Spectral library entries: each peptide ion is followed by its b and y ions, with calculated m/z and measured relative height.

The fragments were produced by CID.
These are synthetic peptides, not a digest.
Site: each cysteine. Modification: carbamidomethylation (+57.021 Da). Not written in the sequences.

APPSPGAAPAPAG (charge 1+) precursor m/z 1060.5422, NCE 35
315.166 1 y4+
412.219 15 y5+
483.256 14 y6+
507.256 5 b6+
578.293 26 b7+
649.330 100 b8+
708.367 75 y9+
746.383 10 b9+
795.400 4 y10+
817.420 81 b10+
892.452 53 y11+
914.473 3 b11+
985.510 32 b12+
989.505 28 y12+

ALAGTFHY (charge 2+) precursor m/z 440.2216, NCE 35
182.081 4 y1+
185.128 38 b2+
256.166 10 b3+
313.187 2 b4+
348.161 3 y6++
404.703 4 y7++
414.235 4 b5+
466.208 6 y3+
567.256 5 y4+
624.278 24 y5+
695.315 100 y6+
698.362 4 b7+

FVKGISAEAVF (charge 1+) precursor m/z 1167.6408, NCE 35
545.345 6 b5+
632.377 2 b6+
703.414 6 b7+
793.409 1 y8+
832.456 14 b8+
903.493 28 b9+
921.504 9 y9+
1002.562 100 b10+
1020.572 1 y10+

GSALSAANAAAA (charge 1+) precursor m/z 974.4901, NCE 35
488.246 4 y6+
558.288 5 b7+
672.331 7 b8+
743.368 31 b9+
814.405 66 b10+
885.442 100 b11+
917.469 1 y11+

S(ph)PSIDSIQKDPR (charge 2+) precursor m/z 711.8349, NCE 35
272.172 100 y2+
378.722 3 y6++
387.199 1 y3+
465.174 2 b4+
580.201 34 b5+
628.336 38 y11++
643.352 1 y5+
667.233 6 b6+
843.468 7 y7+
958.495 5 y8+
1036.471 3 b9+
1151.498 58 b10+

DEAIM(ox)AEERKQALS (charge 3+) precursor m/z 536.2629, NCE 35
245.077 13 b2+
316.114 8 b3+
416.238 1 y7++
429.198 3 b4+
480.759 1 y8++
516.278 4 y9++
589.795 16 y10++
646.337 22 y11++
647.271 18 b6+
681.856 100 y12++
694.827 2 b12++
751.369 9 b13++

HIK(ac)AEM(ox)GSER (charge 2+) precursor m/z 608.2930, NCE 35
175.119 1 y1+
251.150 34 b2+
304.162 1 y2+
391.194 1 y3+
421.256 8 b3+
448.215 6 y4+
483.221 3 y8++
492.293 8 b4+
521.237 1 b9++
539.763 25 y9++
595.250 9 y5+
621.336 5 b5+
724.293 10 y6+
768.371 4 b6+
795.330 37 y7+
825.392 1 b7+
912.424 2 b8+
965.436 100 y8+
1041.467 6 b9+
1078.520 11 y9+

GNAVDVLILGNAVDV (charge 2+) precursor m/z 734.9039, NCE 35
233.113 15 y2+
243.109 4 b3+
332.182 5 y3+
342.177 10 b4+
403.219 8 y4+
457.204 10 b5+
517.262 6 y5+
556.273 7 b6+
574.283 66 y6+
669.357 50 b7+
687.367 88 y7+
782.441 46 b8+
800.451 83 y8+
895.525 100 b9+
913.535 2 y9+
952.546 11 b10+
1066.589 23 b11+
1137.626 16 b12+
1236.695 60 b13+
1351.722 7 b14+